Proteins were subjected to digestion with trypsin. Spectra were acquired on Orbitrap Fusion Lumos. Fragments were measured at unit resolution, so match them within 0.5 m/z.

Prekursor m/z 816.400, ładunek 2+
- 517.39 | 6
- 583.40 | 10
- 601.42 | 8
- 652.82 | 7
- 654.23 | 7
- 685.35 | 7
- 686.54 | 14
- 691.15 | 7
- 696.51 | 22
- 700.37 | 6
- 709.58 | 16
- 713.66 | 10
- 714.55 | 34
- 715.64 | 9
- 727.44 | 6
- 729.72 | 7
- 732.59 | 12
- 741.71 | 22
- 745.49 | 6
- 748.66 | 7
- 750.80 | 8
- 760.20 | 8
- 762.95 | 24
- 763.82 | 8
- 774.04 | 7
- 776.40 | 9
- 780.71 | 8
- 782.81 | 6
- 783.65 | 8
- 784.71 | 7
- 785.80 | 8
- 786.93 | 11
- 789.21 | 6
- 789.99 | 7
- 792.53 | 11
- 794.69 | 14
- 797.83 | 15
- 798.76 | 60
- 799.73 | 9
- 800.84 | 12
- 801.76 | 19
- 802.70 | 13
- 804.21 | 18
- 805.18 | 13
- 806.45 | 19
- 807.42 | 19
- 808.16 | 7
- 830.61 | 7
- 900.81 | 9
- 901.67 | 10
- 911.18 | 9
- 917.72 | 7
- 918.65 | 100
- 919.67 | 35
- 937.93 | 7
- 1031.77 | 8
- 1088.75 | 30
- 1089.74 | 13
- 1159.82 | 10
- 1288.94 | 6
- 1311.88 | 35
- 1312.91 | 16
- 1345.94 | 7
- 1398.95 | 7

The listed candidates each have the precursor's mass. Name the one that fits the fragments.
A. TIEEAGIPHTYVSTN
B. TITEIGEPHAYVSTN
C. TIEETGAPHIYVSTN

A, namely TIEEAGIPHTYVSTN. Matched b and y ions by option: 12 for A, 6 for B and 9 for C.

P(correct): 99%
Annotation:
- 583.40: y5 or b6-H2O
- 601.42: b6
- 696.51: b7-H2O
- 709.58: y13++
- 714.55: b7
- 715.64: b7 isotope
- 901.67: y8-NH3
- 918.65: y8
- 919.67: y8 isotope
- 1031.77: y9
- 1088.75: y10
- 1089.74: y10 isotope
- 1159.82: y11
- 1288.94: y12
- 1311.88: b12
- 1312.91: b12 isotope
- 1398.95: b13